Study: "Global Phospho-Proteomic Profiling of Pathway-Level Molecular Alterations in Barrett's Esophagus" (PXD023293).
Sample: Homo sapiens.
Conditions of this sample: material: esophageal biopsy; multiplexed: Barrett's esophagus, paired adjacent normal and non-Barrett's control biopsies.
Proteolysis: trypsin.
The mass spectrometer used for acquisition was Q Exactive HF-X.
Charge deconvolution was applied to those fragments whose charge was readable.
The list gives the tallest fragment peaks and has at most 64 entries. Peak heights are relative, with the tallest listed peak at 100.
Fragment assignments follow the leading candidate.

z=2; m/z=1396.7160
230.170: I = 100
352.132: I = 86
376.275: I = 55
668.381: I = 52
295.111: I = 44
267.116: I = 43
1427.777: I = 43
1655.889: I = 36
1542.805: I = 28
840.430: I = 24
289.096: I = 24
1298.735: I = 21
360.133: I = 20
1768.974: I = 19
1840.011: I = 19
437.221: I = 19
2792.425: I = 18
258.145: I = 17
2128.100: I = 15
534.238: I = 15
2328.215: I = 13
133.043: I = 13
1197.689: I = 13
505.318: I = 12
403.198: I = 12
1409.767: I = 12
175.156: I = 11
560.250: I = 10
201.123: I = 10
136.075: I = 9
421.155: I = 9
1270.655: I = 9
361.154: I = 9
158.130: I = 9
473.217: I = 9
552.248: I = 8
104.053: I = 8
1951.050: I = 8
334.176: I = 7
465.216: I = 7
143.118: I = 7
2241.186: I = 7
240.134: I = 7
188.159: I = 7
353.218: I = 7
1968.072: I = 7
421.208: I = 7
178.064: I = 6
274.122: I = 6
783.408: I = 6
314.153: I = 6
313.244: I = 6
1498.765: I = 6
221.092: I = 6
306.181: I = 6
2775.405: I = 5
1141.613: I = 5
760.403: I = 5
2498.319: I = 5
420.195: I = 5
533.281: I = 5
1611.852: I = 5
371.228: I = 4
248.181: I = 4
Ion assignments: 104.053 = imm(M) | 133.043 = imm(C(cam)) | 136.075 = imm(Y) | 201.123 = internal-IS | 221.092 = internal-YG | 230.170 = whole tag | 240.134 = internal-GIS-H2O | 258.145 = internal-GIS | 267.116 = a2 | 274.122 = internal-LC(+57.02) | 289.096 = internal-C(+57.02)Q | 295.111 = b2 | 334.176 = internal-YGI | 352.132 = b3 | 360.133 = internal-C(+57.02)QA | 361.154 = internal-SLC(+57.02) | 371.228 = internal-GISL | 376.275 = y1 | 421.208 = internal-YGIS | 437.221 = a4 | 465.216 = b4 | 473.217 = internal-LC(+57.02)QA | 505.318 = y2 | 534.238 = b5-H2O | 552.248 = b5 | 668.381 = y3 | 783.408 = y4 | 840.430 = y5 | 1197.689 = y6 | 1298.735 = y7 | 1409.767 = y8-H2O | 1427.777 = y8 | 1542.805 = y9 | 1655.889 = y10 | 1768.974 = y11 | 1840.011 = y12 | 1951.050 = y13-NH3 | 1968.072 = y13 | 2128.100 = y14 | 2241.186 = y15 | 2328.215 = y16 | 2498.319 = y18 | 2792.425 = p
Best candidate: MYGISLC(+57.02)QAILDETK(+229.16)GDYEK(+229.16)
Estimated confidence: secure, 99%
PTMs: carbamidomethylation on C7, a TMT 6/10/11-plex tag on K15 and a TMT 6/10/11-plex tag on K20 | Elemental formula: C117[13C]8H200N26[15N]2O39S2 | Calculated monoisotopic mass: 2791.4178 Da | Bond coverage: 18 of 19 | Protein: Annexin A1 (ANXA1, P04083) | Location: 318-337 | Taxon: Homo sapiens | Neutral mass: 2791.417 Da